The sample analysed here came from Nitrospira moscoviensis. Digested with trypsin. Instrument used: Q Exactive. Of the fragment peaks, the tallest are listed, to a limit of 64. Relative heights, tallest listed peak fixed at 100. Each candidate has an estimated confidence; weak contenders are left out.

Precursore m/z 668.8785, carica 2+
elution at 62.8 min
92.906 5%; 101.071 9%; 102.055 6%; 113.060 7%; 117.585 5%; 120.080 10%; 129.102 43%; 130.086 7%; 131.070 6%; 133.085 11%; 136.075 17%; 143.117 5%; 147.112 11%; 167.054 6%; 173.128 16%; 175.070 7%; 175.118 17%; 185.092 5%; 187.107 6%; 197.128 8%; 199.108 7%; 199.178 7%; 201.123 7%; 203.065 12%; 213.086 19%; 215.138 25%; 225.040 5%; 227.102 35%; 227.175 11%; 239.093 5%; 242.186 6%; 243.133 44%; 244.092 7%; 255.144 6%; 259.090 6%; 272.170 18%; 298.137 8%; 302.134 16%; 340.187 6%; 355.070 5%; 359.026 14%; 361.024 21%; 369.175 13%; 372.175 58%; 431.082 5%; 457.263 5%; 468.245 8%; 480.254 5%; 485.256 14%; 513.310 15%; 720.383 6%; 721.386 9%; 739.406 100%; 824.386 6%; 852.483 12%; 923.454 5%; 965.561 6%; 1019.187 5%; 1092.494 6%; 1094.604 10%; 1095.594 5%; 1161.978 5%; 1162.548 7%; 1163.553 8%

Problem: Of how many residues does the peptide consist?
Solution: It has 12 residues.

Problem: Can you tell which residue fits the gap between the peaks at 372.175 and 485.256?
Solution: The gap is 113.081, which matches leucine or isoleucine (L/I), residue mass 113.084.

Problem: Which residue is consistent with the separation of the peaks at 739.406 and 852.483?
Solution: The spacing of 113.077 matches leucine or isoleucine (L/I), whose residue mass is 113.084.

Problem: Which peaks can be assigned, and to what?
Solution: y1 = 175.118, y2 = 272.170, y5 = 513.310, y7 = 739.406, y8 = 852.483, y9 = 965.561, y10 = 1094.604, b2 = 243.133, b3 = 372.175, b4 = 485.256, y2-NH3 = 255.144, y7-H2O = 721.386, a2 = 215.138, a4 = 457.263, internal VP = 197.128, internal PE-CO = 199.108, internal LI-CO = 199.178, internal PE = 227.102, internal LI = 227.175, internal EE = 259.090, internal PEA = 298.137, internal IPE = 340.187, internal PEAA = 369.175, internal PEAAV = 468.245, immonium E = 102.055

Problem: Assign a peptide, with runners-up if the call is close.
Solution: IEELIPEAAVPR
Confidence in the match: high

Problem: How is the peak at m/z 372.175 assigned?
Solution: m/z 372.175 is b3: the first 3 residues (IEE), charge 1+.

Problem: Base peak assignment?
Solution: The ion y7 gives the peak at m/z 739.406; it corresponds to the last 7 residues (PEAAVPR), charge 1+.

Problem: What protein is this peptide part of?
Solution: DNA2/NAM7 helicase helicase domain-containing protein (NITMOv2_0128, A0A0K2G6J9), residues 359 to 370.

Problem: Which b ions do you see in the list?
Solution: b2, b3 and b4.